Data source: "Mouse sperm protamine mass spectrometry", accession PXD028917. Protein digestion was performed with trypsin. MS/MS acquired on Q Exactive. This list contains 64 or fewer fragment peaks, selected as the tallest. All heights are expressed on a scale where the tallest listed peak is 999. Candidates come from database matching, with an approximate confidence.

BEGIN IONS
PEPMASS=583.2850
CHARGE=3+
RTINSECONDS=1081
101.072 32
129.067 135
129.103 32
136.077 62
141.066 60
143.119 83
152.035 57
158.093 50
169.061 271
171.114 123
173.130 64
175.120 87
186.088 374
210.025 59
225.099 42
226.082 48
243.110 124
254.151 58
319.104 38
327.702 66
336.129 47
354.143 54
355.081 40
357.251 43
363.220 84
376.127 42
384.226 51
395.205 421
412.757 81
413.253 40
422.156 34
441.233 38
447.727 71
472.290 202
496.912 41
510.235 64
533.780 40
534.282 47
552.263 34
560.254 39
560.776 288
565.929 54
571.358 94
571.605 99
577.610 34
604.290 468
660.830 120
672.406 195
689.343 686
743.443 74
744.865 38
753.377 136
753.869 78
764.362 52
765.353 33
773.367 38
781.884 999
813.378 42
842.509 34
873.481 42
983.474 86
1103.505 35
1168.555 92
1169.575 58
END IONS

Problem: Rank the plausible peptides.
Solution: GQGQGLSPERVEDYGR
Probability correct: 99%
Competing matches: none

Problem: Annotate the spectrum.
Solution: 101.07 (Imm-Q); 136.08 (Imm-Y); 143.12 (internal-GL-CO); 158.09 (a2); 169.06 (b2-NH3); 171.11 (internal-GL); 175.12 (y1); 186.09 (b2); 225.10 (b3-H2O); 226.08 (b3-NH3); 243.11 (b3); 354.14 (b4-NH3); 395.21 (y3); 447.73 (y7++); 510.24 (y4); 552.26 (y9-NH3++); 560.78 (y9++); 577.61 (precursor-NH3+++); 604.29 (y10++); 660.83 (y11++); 689.34 (y12++); 744.87 (y13-NH3++); 753.38 (y13++); 773.37 (y14-NH3++); 781.88 (y14++); 1103.51 (y9-NH3)